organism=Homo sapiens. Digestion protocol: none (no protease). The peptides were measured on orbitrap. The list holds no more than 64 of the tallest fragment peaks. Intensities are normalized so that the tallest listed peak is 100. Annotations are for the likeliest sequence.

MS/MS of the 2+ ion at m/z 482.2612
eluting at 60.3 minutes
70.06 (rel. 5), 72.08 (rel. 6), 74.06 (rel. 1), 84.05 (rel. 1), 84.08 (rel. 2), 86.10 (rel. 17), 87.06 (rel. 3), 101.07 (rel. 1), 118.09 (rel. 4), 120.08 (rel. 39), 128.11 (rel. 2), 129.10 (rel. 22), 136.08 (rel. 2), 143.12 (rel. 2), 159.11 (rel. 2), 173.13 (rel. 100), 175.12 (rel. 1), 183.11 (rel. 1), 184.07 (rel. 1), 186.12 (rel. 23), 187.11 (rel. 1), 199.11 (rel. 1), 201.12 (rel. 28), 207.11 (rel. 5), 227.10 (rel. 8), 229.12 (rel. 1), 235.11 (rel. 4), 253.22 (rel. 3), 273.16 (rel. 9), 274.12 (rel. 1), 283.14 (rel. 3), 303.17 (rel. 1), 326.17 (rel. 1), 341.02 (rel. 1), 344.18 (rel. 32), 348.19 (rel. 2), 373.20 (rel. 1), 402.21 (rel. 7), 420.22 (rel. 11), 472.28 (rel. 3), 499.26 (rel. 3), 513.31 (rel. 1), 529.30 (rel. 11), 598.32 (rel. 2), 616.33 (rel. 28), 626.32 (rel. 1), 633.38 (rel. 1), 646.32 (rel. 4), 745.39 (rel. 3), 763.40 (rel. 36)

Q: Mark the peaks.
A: {"118.09": "y1", "344.18": "y3", "472.28": "y4", "529.30": "y5", "616.33": "y6", "763.40": "y7", "201.12": "b2", "348.19": "b3", "229.12": "y2-H2O", "326.17": "y3-H2O", "598.32": "y6-H2O", "745.39": "y7-H2O", "373.20": "y7-H2O 2+", "183.11": "b2-H2O", "173.13": "a2", "186.12": "int. GK", "199.11": "int. PE-CO", "207.11": "int. FS-CO", "227.10": "int. PE", "235.11": "int. FS", "273.16": "int. SGK", "420.22": "int. FSGK", "70.06": "imm. P", "72.08": "imm. V", "84.05": "imm. E-H2O", "84.08": "imm. K-NH3", "86.10": "imm. L/I", "120.08": "imm. F"}

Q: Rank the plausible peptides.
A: SLFSGKPEV
Reliability: very high, 99%